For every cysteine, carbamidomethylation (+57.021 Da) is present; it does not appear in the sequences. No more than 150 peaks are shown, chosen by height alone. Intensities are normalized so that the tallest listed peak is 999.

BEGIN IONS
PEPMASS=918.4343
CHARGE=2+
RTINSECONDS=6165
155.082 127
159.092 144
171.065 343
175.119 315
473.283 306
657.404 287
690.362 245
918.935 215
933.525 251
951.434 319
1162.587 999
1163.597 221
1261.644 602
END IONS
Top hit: ANQNM[Oxidation]VNDFEAINALR, 0.90
Modifications: oxidation on M5; Elemental formula: C76H122N24O27S; Calculated mass: 1834.8632 Da; Mass error: -5.0 ppm; Bond coverage: 5 of 15; From protein: ATP synthase subunit b (THAPSDRAFT_24864, B8CCH4); Position in protein: 116-131; Precursor neutral mass: 1834.854 Da; Residues the ladder does not order: A1-M5, N7-E10, A11-I12, N13-L15
Labelled peaks:
1162.587 → y10
1261.644 → y11
175.119 → y1
473.283 → y4
657.404 → y6
1163.597 → y10 M+1

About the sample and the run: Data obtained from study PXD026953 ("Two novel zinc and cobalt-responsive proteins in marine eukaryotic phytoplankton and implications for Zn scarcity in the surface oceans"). Sample details: organism: Thalassiosira pseudonana; strain: CCMP1335; material: whole cells; treatment: cobalt added (no zinc); time: log phase; medium: EDTA-buffered trace metal seawater medium. Enzymatic digestion was performed using trypsin. Instrument of acquisition: Q Exactive.